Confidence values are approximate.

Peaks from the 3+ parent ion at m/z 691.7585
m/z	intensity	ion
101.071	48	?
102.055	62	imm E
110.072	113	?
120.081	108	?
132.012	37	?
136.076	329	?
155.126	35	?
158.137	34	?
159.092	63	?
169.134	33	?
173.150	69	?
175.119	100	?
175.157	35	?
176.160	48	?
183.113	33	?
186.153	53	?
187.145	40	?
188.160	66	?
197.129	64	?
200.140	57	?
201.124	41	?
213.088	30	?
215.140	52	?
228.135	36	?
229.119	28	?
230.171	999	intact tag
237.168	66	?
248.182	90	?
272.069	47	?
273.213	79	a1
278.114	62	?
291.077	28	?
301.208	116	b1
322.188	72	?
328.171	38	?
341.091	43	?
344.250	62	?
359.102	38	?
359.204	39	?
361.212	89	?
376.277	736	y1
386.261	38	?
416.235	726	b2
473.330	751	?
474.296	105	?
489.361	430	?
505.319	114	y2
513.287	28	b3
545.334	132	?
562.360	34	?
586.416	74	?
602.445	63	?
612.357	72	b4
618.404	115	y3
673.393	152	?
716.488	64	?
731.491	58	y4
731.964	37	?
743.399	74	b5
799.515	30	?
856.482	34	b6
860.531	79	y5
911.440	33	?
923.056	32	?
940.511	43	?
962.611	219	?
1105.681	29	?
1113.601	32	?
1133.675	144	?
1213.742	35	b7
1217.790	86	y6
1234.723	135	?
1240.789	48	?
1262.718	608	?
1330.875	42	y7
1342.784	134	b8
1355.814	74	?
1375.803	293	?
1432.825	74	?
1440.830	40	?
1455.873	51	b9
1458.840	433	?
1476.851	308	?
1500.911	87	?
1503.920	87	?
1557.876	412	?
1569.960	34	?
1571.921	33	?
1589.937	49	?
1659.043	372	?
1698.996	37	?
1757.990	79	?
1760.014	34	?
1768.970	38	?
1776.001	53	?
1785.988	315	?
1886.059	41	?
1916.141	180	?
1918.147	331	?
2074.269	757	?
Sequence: (+229.16)-ADPVMIK(+229.16)EILEK(+229.16)
Match probability: 99%
Calculated mass: 2072.2524 Da
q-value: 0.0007
Protein match: Glutamyl-tRNA(Gln) amidotransferase subunit B, mitochondrial (GATB, O75879)
Precursor neutral mass: 2072.254 Da

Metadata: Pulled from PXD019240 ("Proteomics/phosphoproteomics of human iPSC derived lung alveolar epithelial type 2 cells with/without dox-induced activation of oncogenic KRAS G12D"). This sample is of Homo sapiens origin. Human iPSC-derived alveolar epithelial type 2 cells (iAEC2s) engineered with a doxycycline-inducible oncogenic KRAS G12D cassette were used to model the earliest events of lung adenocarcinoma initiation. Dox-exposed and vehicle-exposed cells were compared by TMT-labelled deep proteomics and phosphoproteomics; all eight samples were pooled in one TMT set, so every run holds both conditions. Protein digestion was performed with trypsin. Acquisition was done on Q Exactive HF-X. Fragments with a clear isotope pattern were recalculated as singly charged ions.